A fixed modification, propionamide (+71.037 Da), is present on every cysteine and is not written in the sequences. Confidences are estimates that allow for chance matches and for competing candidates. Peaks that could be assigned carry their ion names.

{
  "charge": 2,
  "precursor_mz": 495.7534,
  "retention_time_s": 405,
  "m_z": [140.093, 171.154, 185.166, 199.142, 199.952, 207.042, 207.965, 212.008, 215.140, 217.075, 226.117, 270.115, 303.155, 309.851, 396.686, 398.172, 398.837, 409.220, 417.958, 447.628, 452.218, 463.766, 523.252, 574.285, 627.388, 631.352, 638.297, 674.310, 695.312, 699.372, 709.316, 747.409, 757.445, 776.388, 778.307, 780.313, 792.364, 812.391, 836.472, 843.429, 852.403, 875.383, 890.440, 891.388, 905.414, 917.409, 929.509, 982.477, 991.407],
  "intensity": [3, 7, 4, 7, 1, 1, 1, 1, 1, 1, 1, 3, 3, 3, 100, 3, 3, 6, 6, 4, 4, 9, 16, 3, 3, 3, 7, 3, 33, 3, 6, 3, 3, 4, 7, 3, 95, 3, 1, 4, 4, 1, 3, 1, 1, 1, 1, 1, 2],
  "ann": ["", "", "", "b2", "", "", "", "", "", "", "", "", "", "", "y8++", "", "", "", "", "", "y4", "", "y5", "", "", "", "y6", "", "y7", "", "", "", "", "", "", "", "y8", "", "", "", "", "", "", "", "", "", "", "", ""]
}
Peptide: VVPGDAGGYR
Match confidence: almost certain, 99%
Modifications: none
Matched intensity: 67%

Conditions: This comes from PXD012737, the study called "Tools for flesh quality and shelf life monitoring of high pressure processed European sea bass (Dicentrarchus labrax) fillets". Species of origin: Dicentrarchus labrax. The study tests how high pressure processing (600 MPa, 25 °C, 5 min) affects the quality and shelf life of European sea bass fillets stored at 2 °C, compared with unprocessed control fillets. Label-free SWATH-MS proteomics was run on pooled myofibrillar and sarcoplasmic protein extracts from control and processed fillets after short-term and long-term storage. Recorded for this sample: run type: pooled QC. Cleavage enzyme: trypsin. Data acquired on TripleTOF 5600.